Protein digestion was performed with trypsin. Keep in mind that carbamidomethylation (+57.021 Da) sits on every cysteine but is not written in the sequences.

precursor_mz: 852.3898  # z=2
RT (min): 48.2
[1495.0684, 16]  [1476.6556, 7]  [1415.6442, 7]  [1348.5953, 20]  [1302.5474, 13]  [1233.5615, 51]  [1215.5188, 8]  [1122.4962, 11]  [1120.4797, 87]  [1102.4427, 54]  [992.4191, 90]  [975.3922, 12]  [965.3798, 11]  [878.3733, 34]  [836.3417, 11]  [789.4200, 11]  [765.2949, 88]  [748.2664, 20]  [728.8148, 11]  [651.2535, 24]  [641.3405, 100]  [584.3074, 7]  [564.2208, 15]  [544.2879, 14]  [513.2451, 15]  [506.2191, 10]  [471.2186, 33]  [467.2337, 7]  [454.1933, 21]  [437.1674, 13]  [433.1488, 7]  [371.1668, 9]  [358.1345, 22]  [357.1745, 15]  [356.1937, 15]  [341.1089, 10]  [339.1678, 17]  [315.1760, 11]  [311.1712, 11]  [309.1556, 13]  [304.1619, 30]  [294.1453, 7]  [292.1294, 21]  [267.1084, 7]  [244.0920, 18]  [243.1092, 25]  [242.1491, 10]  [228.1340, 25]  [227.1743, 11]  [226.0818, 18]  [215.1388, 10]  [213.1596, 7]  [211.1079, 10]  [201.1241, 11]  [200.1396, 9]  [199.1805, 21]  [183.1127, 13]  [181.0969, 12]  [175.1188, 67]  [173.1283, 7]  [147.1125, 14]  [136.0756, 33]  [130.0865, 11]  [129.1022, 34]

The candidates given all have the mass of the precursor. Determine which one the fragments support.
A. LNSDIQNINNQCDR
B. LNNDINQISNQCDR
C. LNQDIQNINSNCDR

Candidate C.

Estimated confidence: 99%
Interpreted peaks: {"992.4191": "y8", "765.2949": "y6", "1120.4797": "y9", "175.1188": "y1", "1233.5615": "y10", "878.3733": "y7", "471.2186": "b4", "228.1340": "b2", "243.1092": "internal NQ", "651.2535": "y5", "358.1345": "internal NQD", "454.1933": "b4-NH3", "748.2664": "y6-NH3", "1348.5953": "y11", "244.0920": "internal QD", "339.1678": "b3-NH3", "356.1937": "b3", "357.1745": "internal QDI", "564.2208": "y4", "975.3922": "y8-NH3", "242.1491": "internal IQ", "211.1079": "b2-NH3", "200.1396": "a2", "1476.6556": "y12", "433.1488": "y3-NH3", "584.3074": "b5"}